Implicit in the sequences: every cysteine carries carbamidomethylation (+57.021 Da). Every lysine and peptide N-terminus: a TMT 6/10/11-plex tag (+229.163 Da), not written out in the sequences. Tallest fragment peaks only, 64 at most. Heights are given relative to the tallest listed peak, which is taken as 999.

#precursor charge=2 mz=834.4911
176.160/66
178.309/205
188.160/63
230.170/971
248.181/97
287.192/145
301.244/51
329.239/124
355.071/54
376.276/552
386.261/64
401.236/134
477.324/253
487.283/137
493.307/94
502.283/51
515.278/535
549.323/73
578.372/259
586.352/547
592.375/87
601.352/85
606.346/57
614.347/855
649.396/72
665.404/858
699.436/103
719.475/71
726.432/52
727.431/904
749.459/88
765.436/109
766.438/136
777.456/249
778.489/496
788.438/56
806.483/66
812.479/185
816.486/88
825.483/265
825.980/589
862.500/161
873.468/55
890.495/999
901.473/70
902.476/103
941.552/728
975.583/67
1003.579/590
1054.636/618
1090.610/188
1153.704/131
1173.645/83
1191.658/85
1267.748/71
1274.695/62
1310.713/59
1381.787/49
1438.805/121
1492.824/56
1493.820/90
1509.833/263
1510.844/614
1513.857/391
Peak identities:
m/z 376.276: y1 +K
m/z 477.324: y2 +T
m/z 578.372: y3 +T
m/z 665.404: y4 +S
m/z 778.489: y5 +I
m/z 941.552: y6 +Y
m/z 1054.636: y7 +L
m/z 1153.704: y8 +V
m/z 1267.748: y9 +N
m/z 1381.787: y10 +N
m/z 287.192: b1 +G
m/z 401.236: b2 +N
m/z 515.278: b3 +N
m/z 614.347: b4 +V
m/z 727.431: b5 +L
m/z 890.495: b6 +Y
m/z 1003.579: b7 +I
m/z 1090.610: b8 +S
m/z 1191.658: b9 +T
m/z 873.468: b6-17
m/z 1173.645: b9-18
m/z 1274.695: b10-18
m/z 487.283: a3
m/z 586.352: a4
m/z 699.436: a5
m/z 862.500: a6
m/z 975.583: a7
m/z 825.483: precursor-18^2
m/z 825.980: precursor-17^2
m/z 230.170: tag ion
Potential peptides: {"GNNVLYISTTK": 0.99}
Formula: C69[13C]8H128N16[15N]2O22 | Error: +1.0 ppm | Matched intensity: 74% | Cleavages seen: 10 of 10 | Observed mass: 1666.968 Da
Likely co-fragmented peptide: SQGVWNPYEK, 2+, precursor 833.45. Ions: b3 502.283, b4 601.352, y4 765.436, b6 901.473

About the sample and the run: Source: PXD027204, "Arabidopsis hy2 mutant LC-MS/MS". The sample derives from Arabidopsis thaliana. Seedlings lysed in urea/SDS buffer, FASP digestion, TMT6 labelling, offline pre-fractionation on Ultimate 3000, nano-LC-MS/MS on Orbitrap Fusion Lumos with EASY-nLC; Proteome Discoverer 2.1 and Scaffold Q+. Sample details: strain: Col-4; material: seedlings; genotype: wild type; medium: half-strength Murashige and Skoog, 1% sucrose, agar; fraction: 5. The protein sample was treated with trypsin for digestion. Instrument: Orbitrap Fusion Lumos, HCD.